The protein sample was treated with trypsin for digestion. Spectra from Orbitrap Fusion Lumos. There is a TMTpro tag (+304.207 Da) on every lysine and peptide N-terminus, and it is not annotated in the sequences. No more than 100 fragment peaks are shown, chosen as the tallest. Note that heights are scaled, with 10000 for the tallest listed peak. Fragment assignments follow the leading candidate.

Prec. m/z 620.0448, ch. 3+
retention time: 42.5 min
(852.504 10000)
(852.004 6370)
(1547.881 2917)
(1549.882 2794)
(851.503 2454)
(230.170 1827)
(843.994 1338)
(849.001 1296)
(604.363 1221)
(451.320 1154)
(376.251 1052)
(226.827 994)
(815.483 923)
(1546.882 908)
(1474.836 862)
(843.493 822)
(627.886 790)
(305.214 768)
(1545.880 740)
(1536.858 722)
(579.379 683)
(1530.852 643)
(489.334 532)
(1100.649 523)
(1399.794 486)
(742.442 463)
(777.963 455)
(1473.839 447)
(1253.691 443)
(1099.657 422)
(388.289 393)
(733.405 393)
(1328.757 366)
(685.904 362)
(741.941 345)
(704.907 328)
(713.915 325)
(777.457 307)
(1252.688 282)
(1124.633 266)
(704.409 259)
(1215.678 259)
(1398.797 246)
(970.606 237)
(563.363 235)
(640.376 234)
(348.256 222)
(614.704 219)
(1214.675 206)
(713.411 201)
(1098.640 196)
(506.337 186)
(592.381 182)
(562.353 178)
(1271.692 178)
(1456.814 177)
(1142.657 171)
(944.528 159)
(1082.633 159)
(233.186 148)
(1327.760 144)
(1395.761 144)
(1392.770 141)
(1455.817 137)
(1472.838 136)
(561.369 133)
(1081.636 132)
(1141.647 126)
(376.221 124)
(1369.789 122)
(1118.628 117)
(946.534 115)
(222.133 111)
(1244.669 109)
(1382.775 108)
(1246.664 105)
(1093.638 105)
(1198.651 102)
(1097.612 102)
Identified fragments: {"y1": 451.32, "y2": 579.38, "y3 2+": 506.34, "y4 2+": 563.36, "y5 2+": 627.89, "y6": 1369.79, "y7 2+": 741.94, "b1": 376.25, "b2": 489.33, "b3": 604.36, "b4": 733.41, "b6 2+": 640.38, "b7 2+": 704.41, "y2-H2O": 561.37, "y2-NH3": 562.35, "a1": 348.26, "cleaved tag": 305.21, "b7 2+ isotope": 704.91, "y7 2+ isotope": 742.44}
Ranked matches:
#1 AIDENKQK (confidence 90%)
PTMs: only the fixed ones | Formula: C63[13C]21H143N15[15N]6O24 | Calculated monoisotopic mass: 1857.1141 Da | Explained intensity: 17% | Cleavages seen: 7 of 7 | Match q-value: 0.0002 | Observed mass: 1857.113 Da | Stretches of unproven order: none